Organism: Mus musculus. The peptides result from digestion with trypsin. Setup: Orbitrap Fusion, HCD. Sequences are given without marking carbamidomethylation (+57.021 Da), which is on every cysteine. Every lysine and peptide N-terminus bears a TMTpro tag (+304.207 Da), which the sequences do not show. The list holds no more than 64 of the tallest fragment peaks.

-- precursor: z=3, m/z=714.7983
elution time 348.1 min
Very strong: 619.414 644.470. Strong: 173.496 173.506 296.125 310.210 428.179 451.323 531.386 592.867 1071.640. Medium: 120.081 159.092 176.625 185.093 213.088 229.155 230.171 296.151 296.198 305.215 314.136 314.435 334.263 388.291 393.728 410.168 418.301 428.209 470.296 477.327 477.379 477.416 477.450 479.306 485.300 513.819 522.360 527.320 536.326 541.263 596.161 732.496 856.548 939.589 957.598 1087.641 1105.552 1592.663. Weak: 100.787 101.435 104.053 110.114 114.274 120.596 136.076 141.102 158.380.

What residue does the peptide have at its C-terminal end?
Lysine (K)

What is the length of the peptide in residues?
It has 14 residues.

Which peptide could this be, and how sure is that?
ILLPDTNLLLLPAK, probability 99%

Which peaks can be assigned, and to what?
PD-CO internal at 185.093, PD internal at 213.088, PDT-H2O internal at 296.125, tag ion at 305.215, y3++ at 310.210, PDT internal at 314.136, b1+ at 418.301, PDTN internal at 428.179, y1+ at 451.323, y2+ at 522.360, b2+ at 531.386, PDTNL internal at 541.263, y3+ at 619.414, b3+ at 644.470, y4+ at 732.496, b5+ at 856.548, b6-H2O+ at 939.589, b6+ at 957.598, b7+ at 1071.640

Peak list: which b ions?
b1, b2, b3, b5, b6 and b7.

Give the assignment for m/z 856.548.
m/z 856.548: b5+, the first 5 residues (ILLPD), charge 1+.

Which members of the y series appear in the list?
y1, y2, y3 and y4.